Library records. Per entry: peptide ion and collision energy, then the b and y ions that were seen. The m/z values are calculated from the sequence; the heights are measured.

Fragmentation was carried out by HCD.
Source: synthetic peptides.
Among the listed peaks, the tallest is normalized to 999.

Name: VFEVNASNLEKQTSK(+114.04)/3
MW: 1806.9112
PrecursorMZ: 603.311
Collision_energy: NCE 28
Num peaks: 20
247.14 919 b2
261.16 539 y1
348.19 430 y2
376.19 460 b3
449.24 150 y3
475.26 80 b4
574.80 120 y9^2+
577.29 120 y4
610.32 250 y10^2+
667.34 529 y11^2+
705.39 250 y5
716.87 480 y12^2+
781.39 999 y13^2+
834.43 340 y6
854.93 559 y14^2+
947.52 260 y7
1061.56 210 y8
1148.59 350 y9
1219.63 120 y10
1333.67 80 y11

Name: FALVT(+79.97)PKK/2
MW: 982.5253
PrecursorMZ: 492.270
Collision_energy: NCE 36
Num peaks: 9
147.11 380 y1
219.11 939 b2
275.21 270 y2
332.20 150 b3
372.26 999 y3
553.27 100 y4
652.34 150 y5
765.43 350 y6
836.46 280 y7

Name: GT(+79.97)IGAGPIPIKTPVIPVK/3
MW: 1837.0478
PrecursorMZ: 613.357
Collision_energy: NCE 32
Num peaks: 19
147.11 180 y1
239.04 30 b2
246.18 30 y2
326.72 40 y6^2+
343.23 629 y3
377.25 20 y7^2+
441.29 50 y8^2+
456.32 50 y4
546.36 350 y10^2+
651.43 40 y12^2+
652.44 240 y6
679.94 180 y13^2+
715.46 140 y14^2+
743.97 999 y15^2+
753.49 220 y7
800.51 90 y16^2+
881.58 170 y8
994.67 60 y9
1091.72 300 y10

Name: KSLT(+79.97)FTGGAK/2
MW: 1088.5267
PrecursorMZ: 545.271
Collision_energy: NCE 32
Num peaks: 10
147.11 934 y1
216.13 290 b2
218.15 226 y2
275.17 193 y3
329.22 161 b3
332.19 419 y4
433.24 483 y5
580.31 999 y6
761.32 64 y7
961.44 548 y9

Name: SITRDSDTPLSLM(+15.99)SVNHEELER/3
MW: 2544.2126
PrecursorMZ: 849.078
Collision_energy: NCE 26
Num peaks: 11
175.12 666 y1
417.25 333 y3
775.36 666 b7
876.41 999 b8
885.94 666 y15^2+
926.43 999 y7
1086.54 666 b10
1112.53 666 y9
1173.57 333 b11
1259.57 333 y10
1286.66 333 b12

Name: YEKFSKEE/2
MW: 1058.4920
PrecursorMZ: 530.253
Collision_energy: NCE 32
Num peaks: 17
148.06 250 y1
277.10 90 y2
293.11 360 b2
384.20 380 y6^2+
392.21 60 b6^2+
405.20 290 y3
421.21 70 b3
448.72 100 y7^2+
456.73 120 b7^2+
492.23 529 y4
568.28 140 b4
639.30 649 y5
655.31 130 b5
767.39 999 y6
783.40 60 b6
896.44 280 y7
912.45 50 b7